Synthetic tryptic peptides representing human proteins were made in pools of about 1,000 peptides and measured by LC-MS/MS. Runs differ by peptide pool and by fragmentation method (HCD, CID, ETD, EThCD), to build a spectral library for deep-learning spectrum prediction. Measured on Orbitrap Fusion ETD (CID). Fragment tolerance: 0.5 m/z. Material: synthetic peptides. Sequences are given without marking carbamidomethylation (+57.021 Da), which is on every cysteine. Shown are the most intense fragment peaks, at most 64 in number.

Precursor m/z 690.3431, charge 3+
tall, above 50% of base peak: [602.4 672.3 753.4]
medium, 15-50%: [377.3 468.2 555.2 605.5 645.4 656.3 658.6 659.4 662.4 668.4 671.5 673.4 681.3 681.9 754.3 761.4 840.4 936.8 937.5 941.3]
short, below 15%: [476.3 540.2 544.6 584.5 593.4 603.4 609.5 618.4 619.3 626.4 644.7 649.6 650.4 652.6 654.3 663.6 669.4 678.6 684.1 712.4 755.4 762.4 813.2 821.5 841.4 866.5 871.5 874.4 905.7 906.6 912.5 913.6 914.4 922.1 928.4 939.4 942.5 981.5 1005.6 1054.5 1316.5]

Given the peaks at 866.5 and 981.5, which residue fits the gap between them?
Difference 115.0, in line with aspartate (D) (residue mass 115.0).

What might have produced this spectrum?
PVMCSHFTQDLPPELGIK (0.99)

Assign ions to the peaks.
602.4	b10^2+
753.4	y7
658.6	b11^2+
754.3	y7 13C
377.3	y7^2+
555.2	y10^2+
936.8	y16^2+
656.3	y6
981.5	y9
593.4	b10-H2O^2+
1316.5	b11
866.5	y8
905.7	b16^2+
871.5	y15^2+
712.4	b6

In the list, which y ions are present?
y6, y7, y8, y9, y10, y15 and y16.

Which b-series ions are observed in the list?
b6, b10, b11 and b16.

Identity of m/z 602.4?
Identity of m/z 602.4: b10^2+ - the first 10 residues (PVMCSHFTQD), charge 2+.